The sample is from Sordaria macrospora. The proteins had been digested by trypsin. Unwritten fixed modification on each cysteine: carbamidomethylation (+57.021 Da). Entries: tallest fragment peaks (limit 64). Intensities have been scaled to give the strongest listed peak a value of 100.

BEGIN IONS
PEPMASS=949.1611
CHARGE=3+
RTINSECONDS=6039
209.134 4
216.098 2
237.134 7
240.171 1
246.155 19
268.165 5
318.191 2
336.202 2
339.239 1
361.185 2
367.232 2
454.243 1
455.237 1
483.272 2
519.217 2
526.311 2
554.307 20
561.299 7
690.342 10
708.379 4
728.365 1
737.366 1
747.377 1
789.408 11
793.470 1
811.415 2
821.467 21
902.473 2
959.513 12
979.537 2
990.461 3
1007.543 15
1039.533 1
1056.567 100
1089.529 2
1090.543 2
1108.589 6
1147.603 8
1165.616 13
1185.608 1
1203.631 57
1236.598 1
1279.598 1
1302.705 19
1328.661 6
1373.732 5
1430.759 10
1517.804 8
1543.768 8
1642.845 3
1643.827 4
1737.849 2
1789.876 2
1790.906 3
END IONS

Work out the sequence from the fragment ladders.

From precursor m/z 949.1611 and charge 3+, the neutral mass comes to 2844.461 Da.

The y series is read from the C-terminus and starts from water plus a proton (19.018):
y2 246.155: +227.137 = possibly A + R, or L/I + N, or Q + V (order not shown)
y3 361.185: +115.030 = D
y5 561.299: +200.114 = possibly L/I + S, or T + V (order not shown)
y6 690.342: +129.043 = E
y7 789.408: +99.066 = V
y9 959.513: +170.105 = possibly A + V, or G + L/I (order not shown)
y10 1056.567: +97.054 = P
y11 1203.631: +147.064 = F
y12 1302.705: +99.074 = V
y13 1373.732: +71.027 = A
y14 1430.759: +57.027 = G
y15 1517.804: +87.045 = S
From the last y ion to the intact peptide (MH+): 1327.66 = unidentified residues

Take a proton (1.007) as the start and read the b series from the N-terminus:
b2 237.134: +236.127 = possibly H + V (order not shown)
b3 336.202: +99.068 = V
b4 483.272: +147.070 = F
b5 554.307: +71.035 = A
b7 708.379: +154.072 = possibly G + P (order not shown)
b8 821.467: +113.088 = L/I
b9 1007.543: +186.076 = W
b10 1108.589: +101.046 = T
b11 1165.616: +57.027 = G
b12 1328.661: +163.045 = Y
b(n) 1543.768: +215.107 = possibly K + S, or N + T, or Q + S (order not shown)
b(n) 1642.845: +99.077 = V

Together the steps give [236.127 Da]VFA[154.072 Da]LWTGYSGAVFP[170.105 Da]VE[200.114 Da]D[227.137 Da], with each open stretch written as its mass. I and L are not distinguished.

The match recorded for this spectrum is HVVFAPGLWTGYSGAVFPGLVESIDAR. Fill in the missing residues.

236.127 = HV (calculated 236.127)
154.072 = PG (calculated 154.074)
170.105 = GL (calculated 170.106)
200.114 = SI (calculated 200.116)
227.137 = AR (calculated 227.138)
Total: 2844.460 Da calculated, 2844.461 Da from the precursor.

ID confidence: 99%
Annotated peaks:
246.155 → y(2)
361.185 → y(3)
561.299 → y(5)
690.342 → y(6)
789.408 → y(7)
959.513 → y(9)
1056.567 → y(10)
1203.631 → y(11)
1302.705 → y(12)
1373.732 → y(13)
1430.759 → y(14)
1517.804 → y(15)
237.134 → b(2)
336.202 → b(3)
483.272 → b(4)
554.307 → b(5)
708.379 → b(7)
821.467 → b(8)
1007.543 → b(9)
1108.589 → b(10)
1165.616 → b(11)
1328.661 → b(12)
1543.768 → b(15)
1642.845 → b(16)
1789.876 → b(17)
1039.533 → y(10)-NH3
1185.608 → y(11)-H2O
1089.529 → y(21)-NH3²⁺
318.191 → b(3)-H2O
1147.603 → b(11)-H2O
526.311 → a(5)
793.470 → a(8)
216.098 → internal-SGA
268.165 → internal-PGL
367.232 → internal-PGLV
454.243 → internal-PGLW